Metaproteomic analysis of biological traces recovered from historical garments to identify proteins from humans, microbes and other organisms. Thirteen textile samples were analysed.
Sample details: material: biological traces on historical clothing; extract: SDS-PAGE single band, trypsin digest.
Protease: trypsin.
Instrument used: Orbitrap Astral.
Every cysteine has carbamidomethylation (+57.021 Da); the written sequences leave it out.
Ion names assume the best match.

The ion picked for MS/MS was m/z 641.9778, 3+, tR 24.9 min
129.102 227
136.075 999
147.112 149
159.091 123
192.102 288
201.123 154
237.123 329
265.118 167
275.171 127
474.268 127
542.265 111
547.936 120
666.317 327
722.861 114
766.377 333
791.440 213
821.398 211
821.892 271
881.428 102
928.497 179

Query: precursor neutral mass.
In daltons, 1922.912, from (m/z − 1.00728) × 3.

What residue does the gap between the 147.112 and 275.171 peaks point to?
Gap 128.059: glutamine (Q), residue mass 128.059.

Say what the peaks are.
y(1)-H2O = 129.102; immonium Y = 136.075; y(1) = 147.112; immonium W = 159.091; int SL = 201.123; a(2) = 237.123; b(2) = 265.118; y(2) = 275.171; y(4) = 474.268; y(11)++ = 666.317; y(12)++ = 722.861; y(13)++ = 766.377; y(7) = 791.440; y(14)-H2O++ = 821.398; y(14)-NH3++ = 821.892; y(8) = 928.497

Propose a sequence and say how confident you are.
YTQSLGCWHGFIAQQK
P(correct): 99%

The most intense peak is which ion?
The ion at m/z 136.075 is immonium Y, corresponding to the immonium ion of tyrosine.

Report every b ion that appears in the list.
b2.

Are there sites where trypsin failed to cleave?
No missed cleavages.

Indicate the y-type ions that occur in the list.
y1, y2, y4, y7, y8, y11, y12 and y13.